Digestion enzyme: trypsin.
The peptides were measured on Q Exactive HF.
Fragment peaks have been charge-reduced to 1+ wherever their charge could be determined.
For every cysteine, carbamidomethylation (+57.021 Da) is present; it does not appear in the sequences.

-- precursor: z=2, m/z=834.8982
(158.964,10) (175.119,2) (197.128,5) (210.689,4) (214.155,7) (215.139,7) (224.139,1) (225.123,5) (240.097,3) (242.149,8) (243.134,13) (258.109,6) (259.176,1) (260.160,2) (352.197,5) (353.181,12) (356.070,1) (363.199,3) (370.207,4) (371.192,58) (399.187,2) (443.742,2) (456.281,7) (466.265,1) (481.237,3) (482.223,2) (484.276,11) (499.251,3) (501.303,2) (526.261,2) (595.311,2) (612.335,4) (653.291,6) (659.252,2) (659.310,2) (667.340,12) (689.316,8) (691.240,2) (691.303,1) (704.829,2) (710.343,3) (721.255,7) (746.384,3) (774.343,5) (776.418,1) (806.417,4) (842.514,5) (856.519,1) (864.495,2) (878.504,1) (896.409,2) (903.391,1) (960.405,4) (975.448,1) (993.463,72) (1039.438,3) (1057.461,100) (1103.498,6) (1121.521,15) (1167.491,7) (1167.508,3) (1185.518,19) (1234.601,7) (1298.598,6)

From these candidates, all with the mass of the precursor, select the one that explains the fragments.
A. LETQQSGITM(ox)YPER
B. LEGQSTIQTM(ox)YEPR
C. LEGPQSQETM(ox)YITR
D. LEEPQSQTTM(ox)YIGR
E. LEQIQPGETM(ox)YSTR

E, which is LEQIQPGETM(ox)YSTR. Matching the b and y ions to the spectrum gives 2 for A, 2 for B, 2 for C, 2 for D and 13 for E.

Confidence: 0.99
Peak annotations:
175.12  y1+
214.16  internal-QI-CO
215.14  a2+
225.12  b2-H2O+
240.10  internal-EQ-H2O
242.15  internal-QI
243.13  b2+
258.11  internal-EQ
353.18  b3-H2O+
363.20  y3+
370.21  internal-QIQ
371.19  b3+
456.28  a4+
466.27  b4-H2O+
484.28  b4+
499.25  internal-EQIQ
526.26  y4+
595.31  b5-NH3+
612.34  b5+
704.83  y12-H2O++
710.34  y6-CH4SO+
774.34  y6+
896.41  y8-CH4SO+
903.39  y7+
960.41  y8+
993.46  y9-CH4SO+
1057.46  y9+
1121.52  y10-CH4SO+
1167.51  y10-H2O+
1185.52  y10+
1234.60  y11-CH4SO+
1298.60  y11+